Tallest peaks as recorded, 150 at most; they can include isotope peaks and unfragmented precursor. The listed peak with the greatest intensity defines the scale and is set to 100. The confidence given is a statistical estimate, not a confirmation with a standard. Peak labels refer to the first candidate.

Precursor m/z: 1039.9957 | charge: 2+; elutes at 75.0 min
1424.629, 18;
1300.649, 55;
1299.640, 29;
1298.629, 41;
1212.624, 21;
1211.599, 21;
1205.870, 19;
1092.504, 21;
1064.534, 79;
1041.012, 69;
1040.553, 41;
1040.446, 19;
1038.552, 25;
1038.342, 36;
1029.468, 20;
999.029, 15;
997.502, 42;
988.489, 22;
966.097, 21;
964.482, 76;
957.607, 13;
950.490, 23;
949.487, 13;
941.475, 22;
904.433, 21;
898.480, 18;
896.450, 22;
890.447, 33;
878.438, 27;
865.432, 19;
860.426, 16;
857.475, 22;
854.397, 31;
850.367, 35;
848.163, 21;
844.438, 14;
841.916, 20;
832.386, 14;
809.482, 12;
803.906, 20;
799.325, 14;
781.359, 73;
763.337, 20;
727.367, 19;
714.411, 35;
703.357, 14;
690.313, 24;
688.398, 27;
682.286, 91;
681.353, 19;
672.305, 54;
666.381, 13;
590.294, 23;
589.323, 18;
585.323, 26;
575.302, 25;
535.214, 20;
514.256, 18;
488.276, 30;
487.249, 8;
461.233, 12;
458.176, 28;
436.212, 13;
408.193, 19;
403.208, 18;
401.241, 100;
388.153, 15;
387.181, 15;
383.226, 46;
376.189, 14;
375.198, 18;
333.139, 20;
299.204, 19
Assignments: 387.181 is y3-17 | 535.214 is b4 | 590.294 is y4 | 682.286 is b5 | 763.337 is b6-18 | 781.359 is b6 | 850.367 is b7-18 | 854.397 is y6 | 949.487 is y7-18 | 1064.534 is y8 | 1211.599 is y9 | 1298.629 is y10 | 1299.640 is y10 M+1
Interpretation: (ac)-NYSQFVSFPIYTWQEK
How sure: 0.35
Other contenders: none
Measured neutral mass: 2077.977 Da

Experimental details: Sample organism: Arabidopsis thaliana. The sample: extract: IgG bead affinity purification, in-gel tryptic digest. The protease here was trypsin. Measured on maXis.